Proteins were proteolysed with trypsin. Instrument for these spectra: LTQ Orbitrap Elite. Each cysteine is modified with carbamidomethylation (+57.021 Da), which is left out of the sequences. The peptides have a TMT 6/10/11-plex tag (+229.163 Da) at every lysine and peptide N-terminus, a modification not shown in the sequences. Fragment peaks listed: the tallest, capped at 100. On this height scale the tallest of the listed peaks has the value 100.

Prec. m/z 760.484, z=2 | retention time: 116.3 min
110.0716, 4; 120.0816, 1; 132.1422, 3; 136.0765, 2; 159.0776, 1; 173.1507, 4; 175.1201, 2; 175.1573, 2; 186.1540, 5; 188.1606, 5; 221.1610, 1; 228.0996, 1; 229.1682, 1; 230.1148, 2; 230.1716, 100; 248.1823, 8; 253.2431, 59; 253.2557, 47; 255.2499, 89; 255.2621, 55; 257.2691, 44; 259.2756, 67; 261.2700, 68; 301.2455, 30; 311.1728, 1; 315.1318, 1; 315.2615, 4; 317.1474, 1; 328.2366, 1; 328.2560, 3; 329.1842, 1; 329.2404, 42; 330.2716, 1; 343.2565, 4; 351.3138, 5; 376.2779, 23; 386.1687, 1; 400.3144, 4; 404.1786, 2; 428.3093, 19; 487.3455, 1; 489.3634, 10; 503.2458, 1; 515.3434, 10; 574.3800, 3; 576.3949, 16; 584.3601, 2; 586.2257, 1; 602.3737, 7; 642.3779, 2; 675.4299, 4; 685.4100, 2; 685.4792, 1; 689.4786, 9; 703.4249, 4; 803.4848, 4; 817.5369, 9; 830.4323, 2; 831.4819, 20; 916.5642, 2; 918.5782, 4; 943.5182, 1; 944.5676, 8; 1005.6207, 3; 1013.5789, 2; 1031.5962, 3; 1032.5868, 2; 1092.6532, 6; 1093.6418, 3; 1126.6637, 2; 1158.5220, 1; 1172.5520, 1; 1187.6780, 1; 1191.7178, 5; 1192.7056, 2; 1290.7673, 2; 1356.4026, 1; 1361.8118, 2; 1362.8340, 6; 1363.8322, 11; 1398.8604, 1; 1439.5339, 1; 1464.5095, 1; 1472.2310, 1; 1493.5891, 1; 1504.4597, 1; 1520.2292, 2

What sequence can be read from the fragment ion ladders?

The uncharged mass of the precursor at m/z 760.484 (2+) is 1518.953 Da.

We read the y series from the C-terminus, starting from water plus a proton (19.018):
y1 376.2779: +357.2601 = K(+229.16)
y2 489.3634: +113.0855 = L/I
y3 576.3949: +87.0315 = S
y4 689.4786: +113.0837 = L/I
y? 817.5369: +128.0583 = possibly Q, or A + G (order not shown)
y? 1005.6207: +188.0838 = possibly S + T (order not shown)
y? 1092.6532: +87.0325 = S
y? 1191.7178: +99.0646 = V
Remaining mass between the last y ion and MH+: 328.24 = V with the terminal +229.16

b series, read from the N-terminus, beginning at a proton (1.007):
b1 329.2404: +328.2331 = V with the terminal +229.16
b2 428.3093: +99.0689 = V
b3 515.3434: +87.0341 = S
b4 602.3737: +87.0303 = S
b5 703.4249: +101.0512 = T
b? 831.4819: +128.0570 = possibly Q, or A + G (order not shown)
b? 944.5676: +113.0857 = L/I
b? 1031.5962: +87.0286 = S
The last b ion falls 470.35 short of MH+ minus water, which corresponds to possibly K(+229.16) + L/I (order not shown)

Result: VVSST(128.0570 Da)LSLK, incomplete where a mass is shown. L is written for L/I.

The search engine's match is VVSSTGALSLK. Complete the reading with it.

The gap of 128.0570 is GA, calculated 128.059.
Whole peptide: calculated 1518.939 Da, measured 1518.953.

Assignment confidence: 0.99
Interpreted peaks:
| m/z | ion |
|---|---|
| 230.11 | int. TGA |
| 230.17 | intact tag |
| 301.25 | a1 |
| 317.15 | int. STGA |
| 329.18 | int. GALS |
| 329.24 | b1 |
| 376.28 | y1 |
| 400.31 | a2 |
| 428.31 | b2 |
| 487.35 | a3 |
| 489.36 | y2 |
| 515.34 | b3 |
| 574.38 | a4 |
| 576.39 | y3 |
| 584.36 | b4-H2O |
| 602.37 | b4 |
| 675.43 | a5 |
| 685.41 | b5-H2O |
| 689.48 | y4 |
| 703.42 | b5 |
| 803.48 | a7 |
| 817.54 | y6 |
| 831.48 | b7 |
| 944.57 | b8 |
| 1005.62 | y8 |
| 1013.58 | b9-H2O |
| 1031.60 | b9 |
| 1092.65 | y9 |
| 1126.66 | b10-H2O |
| 1191.72 | y10 |